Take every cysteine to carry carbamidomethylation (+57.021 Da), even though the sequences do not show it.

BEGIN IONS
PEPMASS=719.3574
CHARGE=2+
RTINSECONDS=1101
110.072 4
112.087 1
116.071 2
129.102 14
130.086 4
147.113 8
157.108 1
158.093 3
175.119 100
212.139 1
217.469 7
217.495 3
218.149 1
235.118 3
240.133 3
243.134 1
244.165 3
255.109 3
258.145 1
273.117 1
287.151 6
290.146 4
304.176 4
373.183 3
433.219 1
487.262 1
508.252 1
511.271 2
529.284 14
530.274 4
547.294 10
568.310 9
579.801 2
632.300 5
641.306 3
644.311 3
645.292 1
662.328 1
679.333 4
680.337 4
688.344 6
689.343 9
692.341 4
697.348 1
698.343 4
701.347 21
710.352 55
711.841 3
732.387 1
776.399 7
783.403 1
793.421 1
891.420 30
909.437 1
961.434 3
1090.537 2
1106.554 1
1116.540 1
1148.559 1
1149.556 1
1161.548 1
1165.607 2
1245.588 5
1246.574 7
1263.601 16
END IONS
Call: FRETLEDTRDR
P(correct): 99%
Could also be: -
Modifications: none
Molecular formula: C59H96N20O22
Monoisotopic mass: 1436.7008 Da
Error: -0.4 ppm
Share of listed intensity explained: 66%
Bond coverage: 6 of 10
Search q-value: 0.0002
Source protein: Apolipoprotein B-100 (APOB, P04114)
Residues: 2512-2522
Species: Homo sapiens
Explained peaks:
y1 175.119
prec-H2O++ 710.352
b7 891.420
b10 1263.601
y4-H2O 529.284
y4 547.294
b10-NH3 1246.574
b6 776.399
b2-NH3 287.151
b10++ 632.300
b10-H2O 1245.588
b2 304.176
y2 290.146
y4-NH3 530.274
y1-NH3 158.093
y5-H2O 644.311
int. DTR 373.183
y5 662.328
b9 iso1 1149.556
immonium R-NH3 112.087
b3 433.219
y5-NH3 645.292
int. LE 243.134
y2-NH3 273.117
b9 1148.559
y1-H2O 157.108
y9-H2O 1116.540

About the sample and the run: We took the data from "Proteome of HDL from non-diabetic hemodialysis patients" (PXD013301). Sample organism: Homo sapiens. The study characterises the protein composition of HDL particles isolated from plasma of non-diabetic hemodialysis patients and compares it with HDL from healthy potential kidney donors. Label-free quantification identifies HDL proteins that are more or less abundant in hemodialysis patients. Sample details: material: HDL from plasma; clinical group: healthy control (potential kidney donor). The digest was prepared with trypsin. Analysis was carried out on Q Exactive.